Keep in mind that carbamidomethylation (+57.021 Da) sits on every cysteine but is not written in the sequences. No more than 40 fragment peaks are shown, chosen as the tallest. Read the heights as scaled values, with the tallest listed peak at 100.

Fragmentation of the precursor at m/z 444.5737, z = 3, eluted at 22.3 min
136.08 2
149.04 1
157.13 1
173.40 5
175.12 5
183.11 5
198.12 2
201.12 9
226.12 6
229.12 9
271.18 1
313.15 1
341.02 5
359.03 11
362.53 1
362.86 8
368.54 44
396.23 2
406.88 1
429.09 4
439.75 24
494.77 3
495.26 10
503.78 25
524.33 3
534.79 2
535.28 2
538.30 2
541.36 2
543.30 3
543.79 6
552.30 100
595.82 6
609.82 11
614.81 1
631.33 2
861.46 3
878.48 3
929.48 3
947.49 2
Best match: IDPQSSYPLRR
Certainty: 99%
Bond coverage: 7 of 10
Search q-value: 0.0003
Organism: Ferrimicrobium acidiphilum
Precursor neutral mass: 1330.699 Da
Order not fixed by the main ion series: S6-Y7, P8-R10
Peak assignments:
  136.08 imm Y
  175.12 y1
  198.12 int PQ-28
  201.12 a2
  226.12 int PQ
  229.12 b2
  271.18 y4^2
  313.15 int PQS
  368.54 y9^3
  396.23 y6^2
  406.88 y10^3
  439.75 y7^2
  494.77 y8-18^2
  495.26 y8-17^2
  503.78 y8^2
  524.33 y4-17
  541.36 y4
  543.30 y9-18^2
  543.79 y9-17^2
  552.30 y9^2
  609.82 y10^2
  861.46 y7-17
  878.48 y7

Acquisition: Organism of origin: Ferrimicrobium acidiphilum DSM 19497. Sample conditions: run type: fraction series; strain: DSM 19497; material: cells; fraction: basic reverse phase fraction 08. Digested with trypsin. Run on Orbitrap Fusion, fragmented with HCD.